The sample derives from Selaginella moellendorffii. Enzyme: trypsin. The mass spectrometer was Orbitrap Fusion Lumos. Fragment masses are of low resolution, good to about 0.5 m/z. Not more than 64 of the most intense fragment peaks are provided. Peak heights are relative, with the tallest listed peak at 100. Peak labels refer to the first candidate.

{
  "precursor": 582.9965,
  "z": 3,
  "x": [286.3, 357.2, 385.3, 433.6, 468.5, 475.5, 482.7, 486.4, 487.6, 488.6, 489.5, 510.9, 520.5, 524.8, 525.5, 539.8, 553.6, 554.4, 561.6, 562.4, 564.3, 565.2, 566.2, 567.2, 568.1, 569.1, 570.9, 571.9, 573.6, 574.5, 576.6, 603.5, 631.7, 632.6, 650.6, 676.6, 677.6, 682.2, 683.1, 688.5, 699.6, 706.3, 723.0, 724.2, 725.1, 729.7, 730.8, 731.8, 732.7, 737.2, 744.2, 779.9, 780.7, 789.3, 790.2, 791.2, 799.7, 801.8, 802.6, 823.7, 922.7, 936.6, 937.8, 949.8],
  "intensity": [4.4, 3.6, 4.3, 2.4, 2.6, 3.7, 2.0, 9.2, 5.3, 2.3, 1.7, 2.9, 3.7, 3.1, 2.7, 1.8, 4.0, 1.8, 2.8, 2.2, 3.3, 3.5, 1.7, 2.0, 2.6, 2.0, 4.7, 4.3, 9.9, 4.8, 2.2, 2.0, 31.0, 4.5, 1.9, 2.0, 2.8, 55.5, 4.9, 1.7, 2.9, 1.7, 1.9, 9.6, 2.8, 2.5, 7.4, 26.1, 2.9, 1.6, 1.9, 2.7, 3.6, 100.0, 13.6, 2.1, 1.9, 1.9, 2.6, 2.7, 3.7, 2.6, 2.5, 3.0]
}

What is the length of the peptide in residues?
Residues: 17.

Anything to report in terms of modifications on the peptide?
Negative.

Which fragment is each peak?
699.6 [y6] | 553.6 [y10^2] | 631.7 [y12^2 +GV] | 682.2 [y13^2 +T] | 731.8 [y14^2 +V] | 789.3 [y15^2 +D] | 286.3 [b3 +GLD] | 385.3 [b4 +V] | 486.4 [b5 +T] | 475.5 [b10^2]

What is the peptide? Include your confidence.
  GLDVTGVAHVVNLDLPK, 0.99

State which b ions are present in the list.
b3, b4, b5 and b10.